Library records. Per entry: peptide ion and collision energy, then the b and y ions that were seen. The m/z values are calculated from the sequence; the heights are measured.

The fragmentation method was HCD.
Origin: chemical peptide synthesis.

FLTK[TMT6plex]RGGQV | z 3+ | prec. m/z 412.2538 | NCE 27
118.086 7 "y1+"
261.160 7 "b2+"
437.277 5 "y6++"
487.801 100 "y7++"
495.308 7 "b7++"
516.289 3 "y5+"
544.343 36 "y8++"
559.338 44 "b8++"

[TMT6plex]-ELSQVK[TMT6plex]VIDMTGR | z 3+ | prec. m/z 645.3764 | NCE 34
175.119 38 "y1+"
359.213 25 "b1+"
464.229 100 "y4+"
572.361 38 "b6++"
621.895 25 "b7++"
678.437 12 "b8++"
692.340 12 "y6+"
735.950 100 "b9++"
788.458 12 "y12++"
880.505 12 "b12++"

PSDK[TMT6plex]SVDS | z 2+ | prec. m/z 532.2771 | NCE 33
185.092 32 "b2+"
300.119 10 "b3+"
329.192 100 "b4++"
372.708 59 "b5++"
422.242 26 "b6++"
479.756 62 "b7++"
657.377 7 "b4+"
843.477 7 "b6+"
879.462 22 "y6+"
966.494 38 "y7+"

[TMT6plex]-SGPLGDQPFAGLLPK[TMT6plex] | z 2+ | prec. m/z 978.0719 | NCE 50
317.202 65 "b1+"
374.224 73 "b2+"
376.276 45 "y1+"
471.276 15 "b3+"
473.328 82 "y2+"
584.361 34 "b4+"
586.413 5 "y3+"
641.382 23 "b5+"
756.409 100 "b6+"
884.468 32 "b7+"
981.520 2 "b8+"
1128.589 2 "b9+"
1199.626 1 "b10+"
1256.647 2 "b11+"

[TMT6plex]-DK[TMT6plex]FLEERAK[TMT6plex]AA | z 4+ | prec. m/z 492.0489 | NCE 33
161.092 4 "y2+"
345.197 7 "b1+"
351.731 6 "b2++"
373.248 19 "y5++"
425.265 11 "b3++"
437.769 100 "y6++"
459.603 5 "b7+++"
481.807 29 "b4++"
502.290 2 "y7++"
518.350 7 "y3+"
540.999 10 "y10+++"
546.329 83 "b5++"
558.832 3 "y8++"
589.387 10 "y4+"
610.850 10 "b6++"
632.367 3 "y9++"

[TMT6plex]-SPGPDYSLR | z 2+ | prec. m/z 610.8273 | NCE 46
175.119 90 "y1+"
288.203 15 "y2+"
317.202 66 "b1+"
375.235 11 "y3+"
375.693 1 "y6++"
414.255 1 "b2+"
471.276 44 "b3+"
538.298 100 "y4+"
653.325 7 "y5+"
683.356 68 "b5+"
750.378 7 "y6+"
807.400 13 "y7+"
846.419 6 "b6+"
904.452 26 "y8+"
933.452 4 "b7+"

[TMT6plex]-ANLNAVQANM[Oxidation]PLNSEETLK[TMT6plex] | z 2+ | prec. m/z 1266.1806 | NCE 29
301.207 13 "b1+"
376.276 67 "y1+"
415.250 27 "b2+"
489.360 20 "y2+"
528.334 27 "b3+"
590.407 33 "y3+"
642.377 47 "b4+"
713.414 67 "b5+"
719.450 27 "y4+"
812.483 100 "b6+"
848.493 13 "y5+"
935.525 27 "y6+"
940.541 67 "b7+"
1011.578 47 "b8+"
1049.568 27 "y7+"
1125.621 47 "b9+"
1259.704 87 "y9+"
1272.657 33 "b10+"
1406.740 13 "y10+"
1520.783 13 "y11+"
1591.820 13 "y12+"
1719.878 13 "y13+"

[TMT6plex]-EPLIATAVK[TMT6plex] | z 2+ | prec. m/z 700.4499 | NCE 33
359.213 100 "b1+"
376.276 31 "y1+"
456.266 5 "b2+"
475.344 16 "y2+"
521.347 7 "y8++"
546.381 16 "y3+"
569.350 22 "b3+"
647.429 24 "y4+"
682.434 26 "b4+"
718.466 43 "y5+"
753.471 14 "b5+"
831.550 17 "y6+"
854.518 9 "b6+"
925.556 10 "b7+"
944.634 5 "y7+"
1024.624 10 "b8+"
1041.687 83 "y8+"

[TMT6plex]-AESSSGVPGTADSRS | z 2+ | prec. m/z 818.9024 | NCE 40
262.151 22 "y2+"
301.207 16 "b1+"
349.183 100 "y3+"
430.250 20 "b2+"
464.210 4 "y4+"
517.282 10 "b3+"
535.247 2 "y5+"
604.314 8 "b4+"
691.346 10 "b5+"
693.316 2 "y7+"
748.367 58 "b6+"
766.381 5 "b14++"
790.369 25 "y8+"
847.436 46 "b7+"
889.437 3 "y9+"
946.459 6 "y10+"
1001.510 2 "b9+"
1033.491 5 "y11+"
1102.558 2 "b10+"
1120.523 7 "y12+"
1207.555 8 "y13+"
1288.622 6 "b12+"
1336.598 4 "y14+"

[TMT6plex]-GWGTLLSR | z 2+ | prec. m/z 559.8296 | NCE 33
175.119 100 "y1+"
631.340 67 "b4+"
744.424 100 "b5+"
857.508 67 "b6+"
944.540 33 "b7+"

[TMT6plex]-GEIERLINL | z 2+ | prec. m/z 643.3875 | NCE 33
132.102 5 "y1+"
246.145 36 "y2+"
287.192 11 "b1+"
359.229 6 "y3+"
407.735 55 "b5++"
416.234 39 "b2+"
464.277 19 "b6++"
472.313 3 "y4+"
520.819 44 "b7++"
529.318 54 "b3+"
577.840 100 "b8++"
628.414 29 "y5+"
658.361 38 "b4+"
757.457 9 "y6+"
870.541 21 "y7+"
999.583 7 "y8+"
1040.630 5 "b7+"

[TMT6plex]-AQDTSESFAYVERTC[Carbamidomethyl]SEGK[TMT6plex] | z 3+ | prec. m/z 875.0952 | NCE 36
301.207 43 "b1+"
376.276 23 "y1+"
405.205 2 "y5++"
429.266 25 "b2+"
433.297 47 "y2+"
533.779 40 "y7++"
544.293 96 "b3+"
562.340 17 "y3+"
598.301 6 "y8++"
645.341 19 "b4+"
647.835 6 "y9++"
649.372 23 "y4+"
729.366 13 "y10++"
732.373 11 "b5+"
764.885 9 "y11++"
809.402 26 "y5+"
838.419 11 "y12++"
857.418 21 "b13++"
861.415 34 "b6+"
881.935 36 "y13++"
907.942 4 "b14++"
910.450 38 "y6+"
946.456 8 "y14++"
948.447 25 "b7+"
987.957 4 "b15++"
989.973 19 "y15++"
1031.473 15 "b16++"
1040.496 100 "y16++"
1066.551 8 "y7+"
1095.516 19 "b8+"
1095.994 21 "b17++"
1098.010 30 "y17++"
1124.505 6 "b18++"
1162.039 34 "y18++"
1166.553 42 "b9+"
1195.594 6 "y8+"
1294.662 6 "y9+"
1329.616 19 "b10+"
1428.684 9 "b11+"
1457.726 6 "y10+"
1528.763 6 "y11+"
1557.727 9 "b12+"

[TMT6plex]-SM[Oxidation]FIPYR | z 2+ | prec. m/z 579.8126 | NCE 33
175.119 9 "y1+"
317.202 2 "b1+"
435.235 2 "y3+"
464.238 1 "b2+"
548.319 100 "y4+"
611.306 2 "b3+"
695.388 1 "y5+"
724.390 3 "b4+"

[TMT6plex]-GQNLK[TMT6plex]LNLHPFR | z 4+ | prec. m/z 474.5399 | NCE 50
175.119 100 "y1+"
210.124 5 "y3++"
278.653 2 "y4++"
287.192 34 "b1+"
322.187 25 "y2+"
415.250 61 "b2+"
419.240 89 "y3+"
500.321 48 "b5++"
529.293 100 "b3+"
556.299 9 "y4+"
556.863 5 "b6++"
613.885 10 "b7++"
642.377 22 "b4+"
669.383 5 "y5+"
783.426 3 "y6+"
896.510 2 "y7+"